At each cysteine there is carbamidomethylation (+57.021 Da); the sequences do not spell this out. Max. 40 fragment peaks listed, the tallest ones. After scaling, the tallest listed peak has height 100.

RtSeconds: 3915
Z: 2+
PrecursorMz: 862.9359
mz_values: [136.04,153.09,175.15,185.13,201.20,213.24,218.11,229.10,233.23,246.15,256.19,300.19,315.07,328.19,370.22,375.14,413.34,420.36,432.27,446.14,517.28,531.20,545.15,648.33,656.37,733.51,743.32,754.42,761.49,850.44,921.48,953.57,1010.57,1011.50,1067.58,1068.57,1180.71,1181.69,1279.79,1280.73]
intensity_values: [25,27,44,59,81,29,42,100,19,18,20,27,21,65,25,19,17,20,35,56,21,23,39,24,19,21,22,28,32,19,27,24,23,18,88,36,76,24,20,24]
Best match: GCPMVLGGPLSHVMAAK
Match confidence: 99%
Mods: only the fixed ones | Precursor mass error: +0.0 ppm | Matched intensity: 41% | Bond coverage: 9 of 16 | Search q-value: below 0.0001 | Protein match: Serine hydroxymethyltransferase (glyA, A0R2V7) | Neutral mass: 1723.857 Da
Assignments:
- 218.11: b2 or y2
- 315.07: b3
- 420.36: y4
- 446.14: b4
- 517.28: a5
- 545.15: b5
- 656.37: y6
- 743.32: y7
- 953.57: y9
- 1010.57: y10
- 1011.50: y10+i
- 1067.58: y11
- 1068.57: y11+i
- 1180.71: y12
- 1181.69: y12+i
- 1279.79: y13

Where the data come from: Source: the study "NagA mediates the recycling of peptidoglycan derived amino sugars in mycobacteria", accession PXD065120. The biological material was derived from Mycolicibacterium smegmatis. Sample details: material: whole cells; medium: Middlebrook 7H9; time: mid-exponential phase (OD600 0.8); genotype: wild type. Protease: trypsin. The mass spectrometer used for acquisition was Orbitrap Fusion. Fragment m/z values are accurate only to about 0.5.